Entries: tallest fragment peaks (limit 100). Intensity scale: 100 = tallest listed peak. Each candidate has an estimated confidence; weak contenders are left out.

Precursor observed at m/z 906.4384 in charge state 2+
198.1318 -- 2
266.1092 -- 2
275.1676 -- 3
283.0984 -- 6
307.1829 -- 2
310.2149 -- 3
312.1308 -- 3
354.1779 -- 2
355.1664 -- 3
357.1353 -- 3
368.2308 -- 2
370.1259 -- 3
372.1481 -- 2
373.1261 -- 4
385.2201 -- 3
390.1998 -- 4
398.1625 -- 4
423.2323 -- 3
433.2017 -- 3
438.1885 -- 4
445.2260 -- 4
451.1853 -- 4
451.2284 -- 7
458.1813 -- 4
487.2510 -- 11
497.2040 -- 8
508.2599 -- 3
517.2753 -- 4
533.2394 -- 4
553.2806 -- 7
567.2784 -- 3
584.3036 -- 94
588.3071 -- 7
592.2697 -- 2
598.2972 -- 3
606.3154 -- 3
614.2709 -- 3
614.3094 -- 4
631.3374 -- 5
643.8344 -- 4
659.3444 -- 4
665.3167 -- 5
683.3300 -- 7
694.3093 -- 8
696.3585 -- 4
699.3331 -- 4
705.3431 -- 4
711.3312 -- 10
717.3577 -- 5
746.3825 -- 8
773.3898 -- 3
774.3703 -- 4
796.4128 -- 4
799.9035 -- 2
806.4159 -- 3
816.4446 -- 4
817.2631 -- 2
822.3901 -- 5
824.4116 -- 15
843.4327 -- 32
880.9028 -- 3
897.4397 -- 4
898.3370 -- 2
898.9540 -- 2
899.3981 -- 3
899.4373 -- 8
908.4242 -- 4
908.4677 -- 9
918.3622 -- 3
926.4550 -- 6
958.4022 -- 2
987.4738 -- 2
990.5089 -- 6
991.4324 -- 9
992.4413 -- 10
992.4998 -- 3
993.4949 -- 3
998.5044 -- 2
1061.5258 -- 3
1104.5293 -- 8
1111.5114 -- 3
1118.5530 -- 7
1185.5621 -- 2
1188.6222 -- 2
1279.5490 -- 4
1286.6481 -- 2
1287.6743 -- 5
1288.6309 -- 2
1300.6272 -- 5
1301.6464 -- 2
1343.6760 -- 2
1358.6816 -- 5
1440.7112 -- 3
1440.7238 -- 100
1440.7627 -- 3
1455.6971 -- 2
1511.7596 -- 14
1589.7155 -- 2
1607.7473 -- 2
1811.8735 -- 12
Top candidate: GGADAPGPAGAFPASAASSPR
Reliability: high
Elemental formula: C77H118N24O27 | Theoretical neutral mass: 1810.8598 Da | Bonds covered: 11 of 20 | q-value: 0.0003 | Observed mass: 1810.862 Da
Marked peaks:
| m/z | ion |
|---|---|
| 1440.7238 | y16 |
| 843.4327 | y9 |
| 1511.7596 | y17 |
| 1811.8735 | precursor |
| 746.3825 | y8 |
| 694.3093 | b9 |
| 451.2284 | internal PGPAGA |
| 588.3071 | y6 |
| 1118.5530 | y12 |
| 283.0984 | b4-H2O |
| 990.5089 | y10 |
| 822.3901 | b11 |
| 643.8344 | y14++ |
| 517.2753 | y5 |
| 897.4397 | precursor-H2O++ |
| 451.1853 | b6-H2O |
| 1061.5258 | y11 |
| 1286.6481 | y14 |
| 372.1481 | b5 |
| 1343.6760 | y15 |

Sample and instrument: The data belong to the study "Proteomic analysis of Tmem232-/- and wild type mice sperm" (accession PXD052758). Species: Mus musculus. Sample details: material: sperm from caudal epididymis; time: 8 weeks old; multiplexed genotypes: Tmem232 knockout and wild type. Digestion was done with trypsin. Instrument used: timsTOF Pro. Fragment peaks have been charge-reduced to 1+ wherever their charge could be determined.